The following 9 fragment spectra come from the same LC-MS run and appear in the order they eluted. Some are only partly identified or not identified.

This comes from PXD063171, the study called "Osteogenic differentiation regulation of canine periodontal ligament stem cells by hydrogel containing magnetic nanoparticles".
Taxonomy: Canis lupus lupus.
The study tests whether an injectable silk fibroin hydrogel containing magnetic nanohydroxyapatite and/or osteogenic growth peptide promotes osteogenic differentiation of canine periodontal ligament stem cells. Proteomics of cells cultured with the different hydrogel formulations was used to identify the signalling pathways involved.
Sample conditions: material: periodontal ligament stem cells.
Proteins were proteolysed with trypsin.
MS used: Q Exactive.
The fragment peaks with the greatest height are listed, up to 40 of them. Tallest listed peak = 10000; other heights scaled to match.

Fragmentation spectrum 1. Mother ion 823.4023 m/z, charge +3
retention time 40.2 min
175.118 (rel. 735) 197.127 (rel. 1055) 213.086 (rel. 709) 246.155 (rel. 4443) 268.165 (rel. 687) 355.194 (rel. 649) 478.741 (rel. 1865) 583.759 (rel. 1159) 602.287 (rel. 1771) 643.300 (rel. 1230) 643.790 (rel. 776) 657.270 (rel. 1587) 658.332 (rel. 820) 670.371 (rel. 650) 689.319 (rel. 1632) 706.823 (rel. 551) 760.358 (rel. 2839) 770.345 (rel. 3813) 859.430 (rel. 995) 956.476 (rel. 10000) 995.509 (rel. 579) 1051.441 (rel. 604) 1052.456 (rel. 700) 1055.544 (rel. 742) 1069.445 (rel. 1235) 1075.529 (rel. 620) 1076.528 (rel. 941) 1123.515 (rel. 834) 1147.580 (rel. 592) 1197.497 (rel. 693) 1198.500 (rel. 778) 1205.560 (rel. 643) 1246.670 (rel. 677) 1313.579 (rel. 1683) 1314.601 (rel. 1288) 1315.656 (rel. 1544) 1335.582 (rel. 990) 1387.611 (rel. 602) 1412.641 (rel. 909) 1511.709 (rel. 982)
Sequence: no reliable match

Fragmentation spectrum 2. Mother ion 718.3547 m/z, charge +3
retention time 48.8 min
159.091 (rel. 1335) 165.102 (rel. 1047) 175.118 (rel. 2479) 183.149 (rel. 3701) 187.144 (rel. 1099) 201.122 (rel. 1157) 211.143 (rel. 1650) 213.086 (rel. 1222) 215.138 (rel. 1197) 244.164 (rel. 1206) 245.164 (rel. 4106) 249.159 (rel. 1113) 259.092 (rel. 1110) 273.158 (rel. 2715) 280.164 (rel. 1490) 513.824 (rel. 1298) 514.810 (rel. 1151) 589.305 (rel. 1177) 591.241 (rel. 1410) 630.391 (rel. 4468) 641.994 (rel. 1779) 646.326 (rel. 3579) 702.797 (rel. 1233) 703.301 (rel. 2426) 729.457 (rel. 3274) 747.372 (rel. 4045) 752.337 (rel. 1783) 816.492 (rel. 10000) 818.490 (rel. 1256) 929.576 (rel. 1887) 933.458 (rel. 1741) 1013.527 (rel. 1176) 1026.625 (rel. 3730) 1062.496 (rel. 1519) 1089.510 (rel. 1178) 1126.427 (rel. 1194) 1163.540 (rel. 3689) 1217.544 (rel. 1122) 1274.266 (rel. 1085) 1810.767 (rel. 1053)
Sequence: no confident match

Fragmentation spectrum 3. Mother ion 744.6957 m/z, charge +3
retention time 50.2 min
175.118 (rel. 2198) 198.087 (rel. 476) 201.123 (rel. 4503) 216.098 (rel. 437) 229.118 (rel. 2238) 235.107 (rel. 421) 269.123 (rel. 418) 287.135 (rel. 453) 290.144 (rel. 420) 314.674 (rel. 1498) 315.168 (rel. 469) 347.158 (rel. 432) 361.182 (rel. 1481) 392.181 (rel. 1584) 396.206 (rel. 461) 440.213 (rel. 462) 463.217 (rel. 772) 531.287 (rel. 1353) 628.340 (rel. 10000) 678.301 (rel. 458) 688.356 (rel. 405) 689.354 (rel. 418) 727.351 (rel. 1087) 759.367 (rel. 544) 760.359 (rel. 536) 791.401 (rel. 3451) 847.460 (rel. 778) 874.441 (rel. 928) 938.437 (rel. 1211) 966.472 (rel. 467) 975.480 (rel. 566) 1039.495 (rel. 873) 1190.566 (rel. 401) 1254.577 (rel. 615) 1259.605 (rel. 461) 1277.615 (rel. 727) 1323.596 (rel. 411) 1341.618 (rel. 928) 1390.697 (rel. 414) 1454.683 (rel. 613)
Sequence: not identified
Part of the spectrum fits: DLYANTVLSGGTTM[+15.9949]YPGIADR (3+), giving y1 175.118, b2 229.118, y2 290.144, y3 361.182, b3 392.181, b4 463.217, y5 531.287, y6 628.340, y7 791.401, y8 938.437, y12 1254.577, y13 1341.618

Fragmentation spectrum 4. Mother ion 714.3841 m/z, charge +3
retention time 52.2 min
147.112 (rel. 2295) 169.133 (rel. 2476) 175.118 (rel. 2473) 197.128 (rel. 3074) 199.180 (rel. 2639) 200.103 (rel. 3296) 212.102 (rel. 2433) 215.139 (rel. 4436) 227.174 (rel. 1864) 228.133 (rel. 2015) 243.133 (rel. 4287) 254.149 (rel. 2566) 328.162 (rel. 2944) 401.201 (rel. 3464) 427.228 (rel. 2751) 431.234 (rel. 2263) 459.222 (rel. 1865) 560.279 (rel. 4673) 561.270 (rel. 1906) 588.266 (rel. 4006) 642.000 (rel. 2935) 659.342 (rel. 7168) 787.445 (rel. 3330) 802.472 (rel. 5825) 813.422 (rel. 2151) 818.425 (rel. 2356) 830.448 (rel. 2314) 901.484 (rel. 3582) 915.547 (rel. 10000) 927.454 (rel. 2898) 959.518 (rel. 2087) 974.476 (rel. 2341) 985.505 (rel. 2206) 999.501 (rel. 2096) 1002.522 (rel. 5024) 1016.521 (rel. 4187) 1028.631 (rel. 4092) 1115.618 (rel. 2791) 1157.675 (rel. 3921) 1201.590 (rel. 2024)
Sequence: not identified

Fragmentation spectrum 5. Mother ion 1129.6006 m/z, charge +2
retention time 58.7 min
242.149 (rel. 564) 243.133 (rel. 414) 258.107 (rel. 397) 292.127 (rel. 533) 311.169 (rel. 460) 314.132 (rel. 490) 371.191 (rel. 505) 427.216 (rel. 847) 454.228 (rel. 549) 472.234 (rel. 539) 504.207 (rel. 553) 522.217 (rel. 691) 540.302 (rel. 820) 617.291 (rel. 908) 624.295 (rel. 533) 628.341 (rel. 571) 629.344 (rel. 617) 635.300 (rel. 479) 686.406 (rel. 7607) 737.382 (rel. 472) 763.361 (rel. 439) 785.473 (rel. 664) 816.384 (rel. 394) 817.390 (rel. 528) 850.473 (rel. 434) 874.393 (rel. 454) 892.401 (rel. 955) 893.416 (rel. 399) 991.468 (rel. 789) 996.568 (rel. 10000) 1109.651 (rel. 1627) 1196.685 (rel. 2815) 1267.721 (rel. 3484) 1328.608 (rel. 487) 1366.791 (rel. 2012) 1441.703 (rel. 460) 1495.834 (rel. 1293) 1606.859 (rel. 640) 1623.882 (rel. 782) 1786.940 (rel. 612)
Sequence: GAIETYQEVASLPNVPTDLLK, 0.99
Precursor error: +1.1 ppm
Explained intensity: 90%
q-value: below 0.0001
Peaks accounted for:
686.406	y6
785.473	y7
996.568	y9
1109.651	y10
1196.685	y11
1267.721	y12
1366.791	y13
1495.834	y14
1623.882	y15
1786.940	y16
242.149	b3
371.191	b4
472.234	b5
635.300	b6
763.361	b7
892.401	b8
991.468	b9
1606.859	y15-NH3
454.228	b5-H2O
617.291	b6-H2O
874.393	b8-H2O
243.133	IE internal
258.107	QE internal
292.127	YQ internal
311.169	PNV internal
314.132	PTD internal
427.216	PTDL internal
522.217	ETYQ internal
540.302	PTDLL internal
624.295	PNVPTD internal

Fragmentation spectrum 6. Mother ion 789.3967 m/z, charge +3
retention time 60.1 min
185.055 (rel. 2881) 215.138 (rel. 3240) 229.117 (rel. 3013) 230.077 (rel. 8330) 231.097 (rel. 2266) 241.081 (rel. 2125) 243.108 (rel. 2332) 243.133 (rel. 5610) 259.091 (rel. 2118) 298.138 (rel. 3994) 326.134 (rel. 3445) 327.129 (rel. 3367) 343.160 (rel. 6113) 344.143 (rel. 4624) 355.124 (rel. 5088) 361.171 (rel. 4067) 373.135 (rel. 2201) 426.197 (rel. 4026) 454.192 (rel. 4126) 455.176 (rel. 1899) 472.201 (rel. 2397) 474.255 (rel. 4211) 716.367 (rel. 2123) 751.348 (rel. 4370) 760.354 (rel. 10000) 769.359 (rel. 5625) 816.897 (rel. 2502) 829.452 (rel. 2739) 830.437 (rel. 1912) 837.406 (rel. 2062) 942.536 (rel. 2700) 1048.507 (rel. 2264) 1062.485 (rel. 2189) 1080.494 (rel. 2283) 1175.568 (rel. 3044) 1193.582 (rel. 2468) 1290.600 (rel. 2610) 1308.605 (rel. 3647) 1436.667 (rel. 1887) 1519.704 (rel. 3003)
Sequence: EENVEIHQTLDQTLLELNNL via the M+1 peak, 0.50; or EENVEIHQTLDETLLELNNL, 0.40
Peaks accounted for, assuming the first:
259.091	b2
373.135	b3
472.201	b4
426.197	b7++
1080.494	b9
1193.582	b10
1308.605	b11
1436.667	b12
769.359	b13++
229.117	y2-NH3
343.160	y3-NH3
241.081	b2-H2O
355.124	b3-H2O
454.192	b4-H2O
455.176	b4-NH3
1062.485	b9-H2O
1175.568	b10-H2O
1290.600	b11-H2O
1519.704	b13-H2O
760.354	b13-H2O++
816.897	b14-H2O++
231.097	a2
215.138	TL internal
243.133	EI internal

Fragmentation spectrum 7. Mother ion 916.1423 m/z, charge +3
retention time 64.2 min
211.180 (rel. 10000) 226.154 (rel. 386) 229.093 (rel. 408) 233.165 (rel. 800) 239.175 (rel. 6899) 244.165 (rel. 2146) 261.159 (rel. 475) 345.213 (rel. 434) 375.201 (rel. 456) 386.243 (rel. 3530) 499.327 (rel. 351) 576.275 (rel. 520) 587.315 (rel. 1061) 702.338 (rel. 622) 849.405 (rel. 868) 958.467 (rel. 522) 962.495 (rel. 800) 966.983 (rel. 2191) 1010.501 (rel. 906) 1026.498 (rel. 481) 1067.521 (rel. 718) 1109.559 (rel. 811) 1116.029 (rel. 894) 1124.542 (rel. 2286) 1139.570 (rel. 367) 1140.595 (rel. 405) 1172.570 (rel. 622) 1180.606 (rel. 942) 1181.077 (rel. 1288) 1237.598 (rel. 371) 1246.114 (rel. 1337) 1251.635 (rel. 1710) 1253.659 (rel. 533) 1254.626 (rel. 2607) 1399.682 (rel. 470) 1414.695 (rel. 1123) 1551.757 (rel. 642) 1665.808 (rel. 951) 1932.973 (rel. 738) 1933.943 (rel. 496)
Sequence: no peptide assigned

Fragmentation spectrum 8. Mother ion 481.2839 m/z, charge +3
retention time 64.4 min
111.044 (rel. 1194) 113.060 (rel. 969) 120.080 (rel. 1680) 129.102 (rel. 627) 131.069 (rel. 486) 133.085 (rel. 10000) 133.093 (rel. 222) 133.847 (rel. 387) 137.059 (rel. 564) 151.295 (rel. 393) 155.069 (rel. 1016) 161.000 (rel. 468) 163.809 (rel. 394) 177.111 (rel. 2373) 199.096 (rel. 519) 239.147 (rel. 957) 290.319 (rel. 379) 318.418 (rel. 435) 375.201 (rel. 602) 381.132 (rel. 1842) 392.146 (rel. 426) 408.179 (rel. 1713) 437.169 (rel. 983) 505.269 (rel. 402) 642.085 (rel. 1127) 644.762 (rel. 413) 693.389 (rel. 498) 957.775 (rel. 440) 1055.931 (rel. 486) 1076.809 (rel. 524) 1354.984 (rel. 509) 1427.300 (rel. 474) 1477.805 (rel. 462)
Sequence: unidentified

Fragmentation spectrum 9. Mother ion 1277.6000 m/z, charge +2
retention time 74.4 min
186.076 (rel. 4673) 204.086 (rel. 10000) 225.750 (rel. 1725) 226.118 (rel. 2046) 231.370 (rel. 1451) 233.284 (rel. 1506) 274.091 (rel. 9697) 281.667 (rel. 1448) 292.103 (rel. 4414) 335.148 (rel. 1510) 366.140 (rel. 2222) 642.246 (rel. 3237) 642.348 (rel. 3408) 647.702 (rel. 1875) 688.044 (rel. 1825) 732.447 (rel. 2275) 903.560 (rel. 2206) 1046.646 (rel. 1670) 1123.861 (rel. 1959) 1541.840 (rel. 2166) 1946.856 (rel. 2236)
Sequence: not identified